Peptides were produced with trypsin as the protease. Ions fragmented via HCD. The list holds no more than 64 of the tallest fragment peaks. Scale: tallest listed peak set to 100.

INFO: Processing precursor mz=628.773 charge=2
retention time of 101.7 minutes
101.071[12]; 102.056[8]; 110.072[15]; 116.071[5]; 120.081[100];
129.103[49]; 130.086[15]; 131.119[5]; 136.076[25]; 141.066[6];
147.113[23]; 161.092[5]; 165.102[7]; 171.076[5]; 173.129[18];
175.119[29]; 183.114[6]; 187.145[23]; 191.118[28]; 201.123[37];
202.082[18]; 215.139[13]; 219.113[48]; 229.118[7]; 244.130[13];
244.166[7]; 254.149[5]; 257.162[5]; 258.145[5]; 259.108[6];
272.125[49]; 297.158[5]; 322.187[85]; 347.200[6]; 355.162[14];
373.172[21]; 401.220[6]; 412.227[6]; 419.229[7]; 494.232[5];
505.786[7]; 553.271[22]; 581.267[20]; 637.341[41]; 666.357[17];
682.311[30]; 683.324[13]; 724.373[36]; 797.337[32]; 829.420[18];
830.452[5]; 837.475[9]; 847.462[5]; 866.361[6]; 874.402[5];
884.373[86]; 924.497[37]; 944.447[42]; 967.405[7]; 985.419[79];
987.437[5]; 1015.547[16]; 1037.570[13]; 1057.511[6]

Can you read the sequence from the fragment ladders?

Precursor m/z = 628.773, charge = 2+, neutral mass = 1255.531 Da.

y ladder, read from the C-terminal end, beginning with water plus a proton (19.018):
y1 175.119: +156.101 = R
y2 322.187: +147.068 = F
y4 494.232: +172.045 = a gap that could be D + G
y5 581.267: +87.035 = S
y6 682.311: +101.044 = T
y7 797.337: +115.026 = D
y8 884.373: +87.036 = S
y9 985.419: +101.046 = T
Gap from the last y ion to MH+: 271.12 = a gap that could be D + R

b ions: N-terminus first, starting mass one proton (1.007):
b2 272.125: +271.118 = a gap that could be D + R
b3 373.172: +101.047 = T

Partial sequence: (271.118 Da)TSDTS(172.045 Da)FR.

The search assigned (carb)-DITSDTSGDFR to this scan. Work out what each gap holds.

271.118 Da is (carb)-DI, whose residues add up to 271.117.
172.045 Da is GD, whose residues add up to 172.048.
Its calculated mass is 1255.532 Da, and the precursor gives 1255.531.

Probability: 99%
Explained peaks:
175.119: y1
322.187: y2
494.232: y4
581.267: y5
682.311: y6
797.337: y7
884.373: y8
985.419: y9
272.125: b2
373.172: b3
866.361: y8-H2O
967.405: y9-H2O
355.162: b3-H2O
244.130: a2
187.145: int IT-CO
215.139: int IT
120.081: Imm-F
Likely co-fragmented peptide: FALSLSPGAHQK, charge 2, m/z 628.34; its peaks: y1 147.113, b2 219.113, y3 412.227, b4 419.229, y6 637.341, y7 724.373, y10 1037.570